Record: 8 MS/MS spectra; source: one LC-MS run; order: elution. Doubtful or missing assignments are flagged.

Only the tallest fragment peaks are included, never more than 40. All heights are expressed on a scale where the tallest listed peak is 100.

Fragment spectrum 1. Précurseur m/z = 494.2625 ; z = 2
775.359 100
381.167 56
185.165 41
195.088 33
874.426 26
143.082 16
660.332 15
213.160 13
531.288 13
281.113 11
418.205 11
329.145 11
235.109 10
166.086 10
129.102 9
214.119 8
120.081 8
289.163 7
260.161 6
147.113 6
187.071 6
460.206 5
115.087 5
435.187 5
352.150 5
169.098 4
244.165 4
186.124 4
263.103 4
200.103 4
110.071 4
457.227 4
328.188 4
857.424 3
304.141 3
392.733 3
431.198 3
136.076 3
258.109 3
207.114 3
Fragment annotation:
- 185.165: a2
- 187.071: internal EG
- 213.160: b2
- 289.163: y3
- 328.188: b3
- 418.205: y4
- 457.227: b4
- 531.288: y5
- 660.332: y6
- 775.359: y7
- 874.426: y8
Candidates:
1. IVDELEGGR | good
Modifications: none; Precursor error: +7.3 ppm; Source protein: Deoxyguanosinetriphosphate triphosphohydrolase-like protein (SAMN02745219_00013, A0A1M6A687)

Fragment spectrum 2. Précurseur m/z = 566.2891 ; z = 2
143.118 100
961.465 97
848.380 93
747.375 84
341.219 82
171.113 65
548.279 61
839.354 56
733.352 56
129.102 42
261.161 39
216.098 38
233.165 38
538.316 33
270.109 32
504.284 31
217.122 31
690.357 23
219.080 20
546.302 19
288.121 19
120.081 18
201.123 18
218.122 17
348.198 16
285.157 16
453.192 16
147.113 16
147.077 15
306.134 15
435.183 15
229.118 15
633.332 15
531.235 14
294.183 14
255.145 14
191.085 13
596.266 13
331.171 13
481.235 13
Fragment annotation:
- 129.102: y1-H2O
- 143.118: a2
- 147.113: y1
- 171.113: b2
- 201.123: internal LD-CO
- 229.118: internal LD
- 341.219: y3
- 481.235: y9++
- 504.284: y4
- 733.352: y7
- 848.380: y8
- 961.465: y9
Candidates:
1. AVLDGGDYPPK | good
Modifications: none; Precursor error: +2.5 ppm; Source protein: Aspartate-semialdehyde dehydrogenase (asd, A0A1M6B6U7)

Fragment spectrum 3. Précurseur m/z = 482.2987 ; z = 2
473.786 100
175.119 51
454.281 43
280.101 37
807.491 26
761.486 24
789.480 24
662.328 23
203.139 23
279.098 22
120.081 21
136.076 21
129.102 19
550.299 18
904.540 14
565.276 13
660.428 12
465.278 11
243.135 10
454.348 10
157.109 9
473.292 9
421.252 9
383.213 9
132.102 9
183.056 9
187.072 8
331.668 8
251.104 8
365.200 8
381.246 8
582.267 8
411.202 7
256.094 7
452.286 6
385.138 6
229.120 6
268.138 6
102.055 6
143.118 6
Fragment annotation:
- 120.081: imm(F)
- 157.109: y1-H2O
- 175.119: y1
- 473.292: precursor-H2O++
- 473.786: precursor-NH3++
- 660.428: y5
- 761.486: a6
- 789.480: b6
- 807.491: y6
Candidates:
1. RFKFPIR | tentative

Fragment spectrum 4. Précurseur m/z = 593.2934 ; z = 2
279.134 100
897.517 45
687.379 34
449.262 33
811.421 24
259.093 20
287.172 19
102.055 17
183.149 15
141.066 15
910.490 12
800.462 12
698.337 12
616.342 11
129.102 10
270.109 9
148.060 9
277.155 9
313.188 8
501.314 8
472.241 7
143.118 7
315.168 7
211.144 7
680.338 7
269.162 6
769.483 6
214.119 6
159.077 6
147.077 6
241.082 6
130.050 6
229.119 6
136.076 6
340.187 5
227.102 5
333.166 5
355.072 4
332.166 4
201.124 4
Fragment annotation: none made
Candidates: no peptide assigned

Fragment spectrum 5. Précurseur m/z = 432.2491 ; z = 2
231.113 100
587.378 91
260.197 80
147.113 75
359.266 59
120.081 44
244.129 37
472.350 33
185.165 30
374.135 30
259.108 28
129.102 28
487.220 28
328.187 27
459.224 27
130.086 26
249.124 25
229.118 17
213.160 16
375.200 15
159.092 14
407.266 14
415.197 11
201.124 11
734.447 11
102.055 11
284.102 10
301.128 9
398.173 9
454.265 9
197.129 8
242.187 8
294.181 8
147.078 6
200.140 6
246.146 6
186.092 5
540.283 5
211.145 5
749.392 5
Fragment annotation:
- 102.055: a1
- 120.081: imm(F)
- 129.102: y1-H2O
- 130.086: y1-NH3
- 147.113: y1
- 185.165: internal LV-CO
- 201.124: internal DL-CO
- 213.160: internal LV
- 229.118: internal DL
- 242.187: y2-H2O
- 249.124: a2
- 259.108: b2-H2O
- 260.197: y2
- 328.187: internal DLV
- 359.266: y3
- 374.135: b3-H2O
- 472.350: y4
- 487.220: b4-H2O
- 587.378: y5
- 734.447: y6
Candidates:
1. EFDLVIK | firm
Modifications: none; Precursor error: +4.2 ppm

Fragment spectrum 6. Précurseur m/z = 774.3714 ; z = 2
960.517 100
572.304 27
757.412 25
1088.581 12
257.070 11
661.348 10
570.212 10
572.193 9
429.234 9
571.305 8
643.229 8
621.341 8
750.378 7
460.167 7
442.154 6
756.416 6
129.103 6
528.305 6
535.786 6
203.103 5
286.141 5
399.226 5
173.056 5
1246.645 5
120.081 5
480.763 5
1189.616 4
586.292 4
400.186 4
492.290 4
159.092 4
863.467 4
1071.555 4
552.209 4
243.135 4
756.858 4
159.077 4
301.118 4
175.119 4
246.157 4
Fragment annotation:
- 120.081: imm(F)
- 159.077: internal GT
- 173.056: b2
- 175.119: y1
- 243.135: internal LE
- 246.157: y2
- 442.154: b5-H2O
- 460.167: b5
- 480.763: y8++
- 492.290: y4
- 535.786: y9-H2O++
- 570.212: b6-H2O
- 621.341: y5
- 750.378: y6
- 863.467: y7
- 960.517: y8
- 1071.555: y9-NH3
- 1088.581: y9
- 1189.616: y10
- 1246.645: y11
Candidates:
1. GDEGTQPLEEFVAR | firm
Modifications: none; Precursor error: +1.2 ppm; Source protein: Threonine--tRNA ligase (thrS, A0A1M6F7E6)

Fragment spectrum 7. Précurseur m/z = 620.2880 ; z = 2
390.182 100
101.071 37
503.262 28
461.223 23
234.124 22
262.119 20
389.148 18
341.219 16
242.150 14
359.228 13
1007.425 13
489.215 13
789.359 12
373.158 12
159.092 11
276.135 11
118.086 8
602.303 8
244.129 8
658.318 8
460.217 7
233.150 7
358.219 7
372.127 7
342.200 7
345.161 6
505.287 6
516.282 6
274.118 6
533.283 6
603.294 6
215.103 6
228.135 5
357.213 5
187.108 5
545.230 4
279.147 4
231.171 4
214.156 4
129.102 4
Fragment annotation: none made
Candidates: no confident match

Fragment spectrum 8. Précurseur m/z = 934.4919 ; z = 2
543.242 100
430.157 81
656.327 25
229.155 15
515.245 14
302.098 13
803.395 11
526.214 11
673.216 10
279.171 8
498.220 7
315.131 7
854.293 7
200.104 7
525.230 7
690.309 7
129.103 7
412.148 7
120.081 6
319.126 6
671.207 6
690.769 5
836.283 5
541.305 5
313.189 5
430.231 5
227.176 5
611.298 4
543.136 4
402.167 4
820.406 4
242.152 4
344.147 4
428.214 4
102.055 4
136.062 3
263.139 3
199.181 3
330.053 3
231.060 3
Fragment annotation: none made
Candidates: unidentified

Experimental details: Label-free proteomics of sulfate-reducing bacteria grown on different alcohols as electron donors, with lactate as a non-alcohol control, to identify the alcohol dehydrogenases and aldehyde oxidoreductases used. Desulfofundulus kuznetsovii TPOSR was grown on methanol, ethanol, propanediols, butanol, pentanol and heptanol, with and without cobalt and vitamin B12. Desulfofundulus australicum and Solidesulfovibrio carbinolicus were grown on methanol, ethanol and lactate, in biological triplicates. Sample conditions: organism: Desulfofundulus kuznetsovii; strain: TPOSR; material: cells; genotype: wild type; treatment: electron donor: lactate (control); dose: 20 mM; time: mid-exponential phase; setting: 55 °C. Protease used: trypsin. Mass spectrometer Orbitrap Exploris 480, fragmentation HCD.